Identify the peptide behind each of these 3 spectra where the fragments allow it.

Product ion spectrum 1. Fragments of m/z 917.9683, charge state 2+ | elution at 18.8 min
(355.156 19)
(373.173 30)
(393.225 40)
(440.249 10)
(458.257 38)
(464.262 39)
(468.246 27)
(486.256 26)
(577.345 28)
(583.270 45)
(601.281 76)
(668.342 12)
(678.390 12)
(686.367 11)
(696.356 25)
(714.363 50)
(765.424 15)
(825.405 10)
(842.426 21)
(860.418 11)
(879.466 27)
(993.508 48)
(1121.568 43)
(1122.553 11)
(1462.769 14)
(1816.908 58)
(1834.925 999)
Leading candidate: LGDSIDIQNNSTLAFAR
ID confidence: firm
Molecular formula: C78H127N23O28
Mass error: -0.0 ppm
Protein: Outer membrane autotransporter barrel domain protein (Amuc_1537, B2ULH1)
Organism: Akkermansia muciniphila
Neutral mass: 1833.922 Da
Explained peaks: y3 (393.225) | y4 (464.262) | y5 (577.345) | y6 (678.390) | y7 (765.424) | y8 (879.466) | y9 (993.508) | y10 (1121.568) | y13 (1462.769) | b4 (373.173) | b5 (486.256) | b6 (601.281) | b7 (714.363) | b8 (842.426) | b4-18 (355.156) | b5-18 (468.246) | b6-18 (583.270) | b7-18 (696.356) | b8-17 (825.405) | a5 (458.257) | a7 (686.367) | precursor (1834.925)

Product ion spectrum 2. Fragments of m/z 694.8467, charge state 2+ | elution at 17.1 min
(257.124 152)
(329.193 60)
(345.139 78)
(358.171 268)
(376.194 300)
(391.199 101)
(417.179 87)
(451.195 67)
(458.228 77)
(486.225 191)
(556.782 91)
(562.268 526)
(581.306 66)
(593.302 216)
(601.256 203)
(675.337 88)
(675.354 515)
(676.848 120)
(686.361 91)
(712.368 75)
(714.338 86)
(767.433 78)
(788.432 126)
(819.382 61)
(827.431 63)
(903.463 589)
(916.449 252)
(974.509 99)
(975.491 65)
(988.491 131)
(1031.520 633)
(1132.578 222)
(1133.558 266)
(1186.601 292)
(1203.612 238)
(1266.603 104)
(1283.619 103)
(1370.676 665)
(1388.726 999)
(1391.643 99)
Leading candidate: NAATGADILWNSR
ID confidence: tentative
Next best: NAATGADLLWNSR, tentative
Mass alone cannot separate the I and L versions.
Neutral mass: 1387.679 Da
Explained peaks under the best match: y3 (376.194) | y4 (562.268) | y5 (675.354) | y6 (788.432) | y7 (903.463) | y8 (974.509) | y9 (1031.520) | y10 (1132.578) | y11 (1203.612) | b3 (257.124) | b4 (358.171) | b6 (486.225) | b7 (601.256) | b8 (714.338) | b9 (827.431) | y11-17 (1186.601) | y11-18^2 (593.302) | int(TGAD) (345.139)

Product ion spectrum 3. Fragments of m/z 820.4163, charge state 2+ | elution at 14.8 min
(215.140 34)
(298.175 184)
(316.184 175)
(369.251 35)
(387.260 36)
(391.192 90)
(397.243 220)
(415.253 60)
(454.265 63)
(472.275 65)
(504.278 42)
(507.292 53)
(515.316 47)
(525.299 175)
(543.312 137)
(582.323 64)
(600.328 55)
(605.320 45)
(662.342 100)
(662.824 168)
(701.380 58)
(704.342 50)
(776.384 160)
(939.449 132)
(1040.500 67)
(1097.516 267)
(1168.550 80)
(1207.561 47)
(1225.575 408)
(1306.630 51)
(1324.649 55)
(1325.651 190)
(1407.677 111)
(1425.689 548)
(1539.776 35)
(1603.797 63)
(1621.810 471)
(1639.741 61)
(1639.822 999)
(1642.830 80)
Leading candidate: TLTVGAGTYNGTLTDR
ID confidence: firm
Molecular formula: C69H114N20O26
Mass error: -2.0 ppm
Protein: Outer membrane autotransporter barrel domain protein (Amuc_1537, B2ULH1)
Organism: Akkermansia muciniphila
Neutral mass: 1638.818 Da
Explained peaks: y3 (391.192) | y4 (504.278) | y5 (605.320) | y6 (662.342) | y7 (776.384) | y8 (939.449) | y9 (1040.500) | y10 (1097.516) | y11 (1168.550) | y12 (1225.575) | y13 (1324.649) | y13^2 (662.824) | y14 (1425.689) | b2 (215.140) | b3 (316.184) | b4 (415.253) | b5 (472.275) | b6 (543.312) | b7 (600.328) | b8 (701.380) | y12-18 (1207.561) | y13-18 (1306.630) | y14-18 (1407.677) | y14-18^2 (704.342) | b3-18 (298.175) | b4-18 (397.243) | b5-18 (454.265) | b6-18 (525.299) | b7-18 (582.323) | a4 (387.260) | a6 (515.316) | precursor (1639.822)

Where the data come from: Species: Akkermansia muciniphila ATCC BAA-835. Sample details: strain: ATCC BAA-835; treatment: monoculture; medium: BHI base medium; material: cell pellet; time: 24 h. The digesting enzyme was trypsin. The mass spectrometer used for acquisition was timsTOF Pro.